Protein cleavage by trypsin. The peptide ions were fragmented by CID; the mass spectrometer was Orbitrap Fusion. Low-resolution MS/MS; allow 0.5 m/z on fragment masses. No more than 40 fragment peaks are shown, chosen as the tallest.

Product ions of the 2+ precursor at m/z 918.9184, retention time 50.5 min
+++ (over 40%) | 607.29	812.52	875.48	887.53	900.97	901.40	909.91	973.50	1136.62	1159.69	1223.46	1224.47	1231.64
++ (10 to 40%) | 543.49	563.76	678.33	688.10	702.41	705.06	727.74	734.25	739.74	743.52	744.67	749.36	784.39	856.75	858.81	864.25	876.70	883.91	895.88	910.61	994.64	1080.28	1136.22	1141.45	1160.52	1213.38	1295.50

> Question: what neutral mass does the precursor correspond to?
The expression (m/z − 1.00728) × 2 evaluates to 1835.822 Da.

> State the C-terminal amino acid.
R = arginine.

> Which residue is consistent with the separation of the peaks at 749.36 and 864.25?
The separation is 114.89, consistent with aspartate (D) at residue mass 115.03.

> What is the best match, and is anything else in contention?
{"SAAELAASGQSDAAGEM[+15.9949]VR": "almost certain"}

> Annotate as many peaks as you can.
607.29 = y5, 678.33 = y6, 749.36 = y7, 864.25 = y8, 1136.62 = y11, 1223.46 = y12, 875.48 = y18++, 543.49 = b6, 973.50 = b11, 1159.69 = b13, 909.91 = precursor-H2O++, 1160.52 = b13 iso1

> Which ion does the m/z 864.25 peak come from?
The peak at m/z 864.25 is assigned to y8, which represents the last 8 residues (DAAGEMVR), charge 1+.

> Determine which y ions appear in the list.
y5, y6, y7, y8, y11, y12 and y18.

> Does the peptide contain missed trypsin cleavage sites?
The peptide contains none.

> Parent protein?
Uncharacterized protein (AB1Y20_018170, A0AB34JN93), residues 437 to 455.